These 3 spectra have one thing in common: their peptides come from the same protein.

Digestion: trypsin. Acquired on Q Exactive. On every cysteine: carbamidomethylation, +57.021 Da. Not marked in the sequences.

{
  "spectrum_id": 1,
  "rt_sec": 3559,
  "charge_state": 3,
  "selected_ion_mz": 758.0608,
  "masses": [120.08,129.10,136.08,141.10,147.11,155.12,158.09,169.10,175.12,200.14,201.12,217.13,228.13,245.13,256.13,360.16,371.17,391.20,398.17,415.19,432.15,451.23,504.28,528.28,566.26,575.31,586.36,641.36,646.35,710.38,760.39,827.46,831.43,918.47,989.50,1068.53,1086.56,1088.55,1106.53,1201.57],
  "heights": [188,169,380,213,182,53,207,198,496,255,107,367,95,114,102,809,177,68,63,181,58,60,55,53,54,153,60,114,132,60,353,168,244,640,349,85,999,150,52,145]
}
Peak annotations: y1 +R 175.12 | y3 +TD 391.20 | y4 +L 504.28 | y5 +A 575.31 | y6 +A 646.35 | y7 +N 760.39 | y8 +A 831.43 | y9 +S 918.47 | y10 +A 989.50 | y11 +P 1086.56 | y12 +D 1201.57 | b4 415.19 | b5 +I 528.28 | b6 +L 641.36 | b8 +SV 827.46 | y1-NH3 158.09 | y11-H2O 1068.53 | b4-NH3 398.17 | b5-NH3(2+) 256.13 | b7-H2O 710.38 | internal PA-CO 141.10 | internal PA 169.10 | internal LS 201.12 | internal PF-CO 217.13 | internal PF 245.13 | internal PFD 360.16 | F immonium 120.08
Candidate peptides:
1) NGKDILSVPFDPASANAALTDR (0.99)

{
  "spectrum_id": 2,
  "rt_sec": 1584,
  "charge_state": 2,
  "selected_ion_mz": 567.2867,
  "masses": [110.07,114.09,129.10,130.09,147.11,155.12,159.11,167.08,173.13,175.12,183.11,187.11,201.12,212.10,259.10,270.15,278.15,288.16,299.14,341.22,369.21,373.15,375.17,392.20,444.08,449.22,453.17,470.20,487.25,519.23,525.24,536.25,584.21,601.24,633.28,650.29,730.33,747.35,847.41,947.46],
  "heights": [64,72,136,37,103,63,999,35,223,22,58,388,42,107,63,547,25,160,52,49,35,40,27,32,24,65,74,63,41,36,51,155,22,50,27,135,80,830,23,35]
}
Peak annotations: y1 +K 147.11 | y2 +M 278.15 | y3 +N 392.20 | y4 +G 449.22 | y5 +S 536.25 | y6 +N 650.29 | y7 +P 747.35 | y9 +TV 947.46 | b2 +SV 187.11 | b3 +T 288.16 | y1-H2O 129.10 | y1-NH3 130.09 | y3-NH3 375.17 | y5-NH3 519.23 | y7-NH3 730.33 | b3-H2O 270.15 | b4-H2O 369.21 | a2 159.11 | internal VT-CO 173.13 | internal VT-H2O 183.11 | internal VT 201.12 | internal PN 212.10 | internal NSG 259.10 | internal PNS 299.14 | internal NSGN 373.15 | internal PNSGN 470.20 | internal PNSGNM 601.24
Candidate peptides:
1) SVTVPNSGNMK (0.99)

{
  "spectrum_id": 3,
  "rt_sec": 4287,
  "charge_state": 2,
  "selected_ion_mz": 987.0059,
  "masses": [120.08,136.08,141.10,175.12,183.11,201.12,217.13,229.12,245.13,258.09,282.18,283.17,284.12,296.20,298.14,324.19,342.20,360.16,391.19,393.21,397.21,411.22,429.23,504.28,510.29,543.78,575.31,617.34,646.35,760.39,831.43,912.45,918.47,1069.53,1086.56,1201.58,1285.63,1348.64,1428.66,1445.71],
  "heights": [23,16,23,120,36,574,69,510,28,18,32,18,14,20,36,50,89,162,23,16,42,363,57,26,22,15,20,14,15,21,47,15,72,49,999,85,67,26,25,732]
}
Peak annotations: y1 +R 175.12 | y3 +TD 391.19 | y4 +L 504.28 | y5 +A 575.31 | y6 +A 646.35 | y7 +N 760.39 | y8 +A 831.43 | y9 +S 918.47 | y11 +PA 1086.56 | y11(2+) 543.78 | y12 +D 1201.58 | y13 +F 1348.64 | y14 +P 1445.71 | b2 +DI 229.12 | b3 +L 342.20 | b4 +S 429.23 | y11-NH3 1069.53 | y14-NH3 1428.66 | b3-H2O 324.19 | b4-H2O 411.22 | b5-H2O 510.29 | a2 201.12 | internal PF-CO 217.13 | internal PF 245.13 | internal DPA 284.12 | internal PFD 360.16 | F immonium 120.08
Candidate peptides:
1) DILSVPFDPASANAALTDR (0.99)

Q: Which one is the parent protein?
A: UPF0597 protein HMPREF9195_02031 (HMPREF9195_02031, A0AA87TFR5, Treponema medium).

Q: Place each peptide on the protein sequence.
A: SVTVPNSGNMK (63-73), NGKDILSVPFDPASANAALTDR (156-177), DILSVPFDPASANAALTDR (159-177).

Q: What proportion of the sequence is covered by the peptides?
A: Out of 431 residues, 33; that is 8%.